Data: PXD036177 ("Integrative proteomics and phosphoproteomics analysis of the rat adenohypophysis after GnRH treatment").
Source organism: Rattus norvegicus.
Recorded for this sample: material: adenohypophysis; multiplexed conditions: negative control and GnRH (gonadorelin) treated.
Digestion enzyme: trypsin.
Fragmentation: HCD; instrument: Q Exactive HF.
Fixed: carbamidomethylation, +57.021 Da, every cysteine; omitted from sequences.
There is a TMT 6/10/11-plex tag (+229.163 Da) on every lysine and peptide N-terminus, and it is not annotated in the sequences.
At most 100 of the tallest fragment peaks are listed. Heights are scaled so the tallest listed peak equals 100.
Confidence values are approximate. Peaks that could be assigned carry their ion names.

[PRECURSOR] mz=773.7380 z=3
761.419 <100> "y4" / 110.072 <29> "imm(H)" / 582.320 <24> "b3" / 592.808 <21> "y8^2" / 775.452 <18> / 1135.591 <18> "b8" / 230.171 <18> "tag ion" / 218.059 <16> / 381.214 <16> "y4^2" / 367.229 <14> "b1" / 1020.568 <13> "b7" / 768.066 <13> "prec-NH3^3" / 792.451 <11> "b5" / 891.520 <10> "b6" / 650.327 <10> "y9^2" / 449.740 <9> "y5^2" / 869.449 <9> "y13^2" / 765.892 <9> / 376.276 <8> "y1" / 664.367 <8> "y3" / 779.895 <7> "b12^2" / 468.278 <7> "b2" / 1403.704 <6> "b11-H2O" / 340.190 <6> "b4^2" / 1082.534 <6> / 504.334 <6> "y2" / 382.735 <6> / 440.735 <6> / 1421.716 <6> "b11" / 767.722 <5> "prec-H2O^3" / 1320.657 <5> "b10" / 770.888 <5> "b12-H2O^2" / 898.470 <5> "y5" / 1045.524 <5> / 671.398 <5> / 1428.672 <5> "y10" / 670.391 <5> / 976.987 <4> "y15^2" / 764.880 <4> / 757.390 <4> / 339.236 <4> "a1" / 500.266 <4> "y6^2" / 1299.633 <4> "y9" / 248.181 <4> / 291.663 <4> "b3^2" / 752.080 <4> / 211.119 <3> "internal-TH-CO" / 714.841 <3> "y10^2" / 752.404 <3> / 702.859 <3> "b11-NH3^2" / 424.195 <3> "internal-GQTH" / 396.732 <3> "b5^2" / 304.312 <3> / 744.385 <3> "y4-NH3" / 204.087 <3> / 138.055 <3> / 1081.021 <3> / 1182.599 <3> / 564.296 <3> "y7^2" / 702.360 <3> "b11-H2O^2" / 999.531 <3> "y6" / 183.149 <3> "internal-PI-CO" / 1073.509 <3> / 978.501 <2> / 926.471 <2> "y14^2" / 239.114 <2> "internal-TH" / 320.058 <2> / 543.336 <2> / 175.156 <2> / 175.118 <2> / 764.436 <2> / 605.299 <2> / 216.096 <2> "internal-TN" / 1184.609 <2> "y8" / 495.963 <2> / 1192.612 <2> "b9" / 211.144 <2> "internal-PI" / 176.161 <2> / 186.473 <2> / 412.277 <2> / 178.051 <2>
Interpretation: HTNPIVEN[Deamidated]GQTHPCQK
Assignment confidence: 99%
Chemical formula: C93[13C]8H161N27[15N]2O31S | Theoretical neutral mass: 2318.1843 Da | Precursor neutral mass: 2318.192 Da | Residues the ladder does not order: none